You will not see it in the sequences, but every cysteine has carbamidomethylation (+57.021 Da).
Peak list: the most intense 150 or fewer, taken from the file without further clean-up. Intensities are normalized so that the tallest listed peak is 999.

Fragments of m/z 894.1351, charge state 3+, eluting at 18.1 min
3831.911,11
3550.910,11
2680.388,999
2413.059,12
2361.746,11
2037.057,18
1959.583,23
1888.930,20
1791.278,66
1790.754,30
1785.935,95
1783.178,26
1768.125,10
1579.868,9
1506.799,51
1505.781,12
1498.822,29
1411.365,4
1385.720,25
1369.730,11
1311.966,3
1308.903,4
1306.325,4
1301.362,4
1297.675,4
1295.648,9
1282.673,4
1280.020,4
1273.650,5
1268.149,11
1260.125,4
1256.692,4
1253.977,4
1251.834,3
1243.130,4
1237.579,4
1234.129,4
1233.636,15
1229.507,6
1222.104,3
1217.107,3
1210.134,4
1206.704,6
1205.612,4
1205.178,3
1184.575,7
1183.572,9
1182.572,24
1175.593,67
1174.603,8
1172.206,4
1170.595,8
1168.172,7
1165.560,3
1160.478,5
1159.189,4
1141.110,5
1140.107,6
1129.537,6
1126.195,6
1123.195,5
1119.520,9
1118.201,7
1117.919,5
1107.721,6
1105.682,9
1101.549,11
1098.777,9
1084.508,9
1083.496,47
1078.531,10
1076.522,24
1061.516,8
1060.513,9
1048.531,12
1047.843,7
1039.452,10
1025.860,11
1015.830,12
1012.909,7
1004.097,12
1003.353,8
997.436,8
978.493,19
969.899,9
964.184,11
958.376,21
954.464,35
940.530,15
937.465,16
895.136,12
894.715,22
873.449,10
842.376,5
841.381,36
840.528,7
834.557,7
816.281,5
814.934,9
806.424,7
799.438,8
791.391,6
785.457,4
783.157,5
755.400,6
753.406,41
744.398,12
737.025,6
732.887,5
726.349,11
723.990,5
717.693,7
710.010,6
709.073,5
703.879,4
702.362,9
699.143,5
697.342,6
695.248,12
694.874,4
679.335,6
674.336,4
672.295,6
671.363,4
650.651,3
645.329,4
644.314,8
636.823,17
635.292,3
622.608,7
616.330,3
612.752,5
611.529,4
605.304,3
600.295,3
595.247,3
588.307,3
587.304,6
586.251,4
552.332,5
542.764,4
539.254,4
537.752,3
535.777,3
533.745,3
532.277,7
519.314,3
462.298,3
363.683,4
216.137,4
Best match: SKGEELFT[+27.9949]GVVPILVELDGDVNGHK (0.30) or S[+27.9949]KGEELFTGVVPILVELDGDVNGHK (0.10)
The fragments leave the site open.
Observed mass: 2679.383 Da
Matched peaks (best match): 216.137 b2, 363.683 y7(2+), 533.745 y10-NH3(2+), 616.330 a6, 636.823 b12(2+), 644.314 b6, 726.349 y7, 744.398 y14-H2O(2+), 753.406 y14(2+), 791.391 b7, 799.438 b15(2+), 841.381 y8, 954.464 y9, 1048.531 a10, 1076.522 b10, 1083.496 y10, 1084.508 y10 13C, 1140.107 y21(2+), 1165.560 y11-NH3, 1170.595 b22(2+), 1175.593 b11, 1182.572 y11, 1183.572 y11 13C, 1184.575 y11 13C2, 1295.648 y12, 1385.720 b13, 1498.822 b14, 1505.781 y14, 1579.868 b15-H2O, 2037.057 y19, 2680.388 prec

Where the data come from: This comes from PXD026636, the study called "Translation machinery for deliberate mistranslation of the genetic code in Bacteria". Organism of origin: Escherichia coli. The sample: material: affinity-purified GFP-mCherry reporter protein; extract: trypsin and chymotrypsin digest. Proteins were digested with trypsin. The spectra were recorded on timsTOF Pro.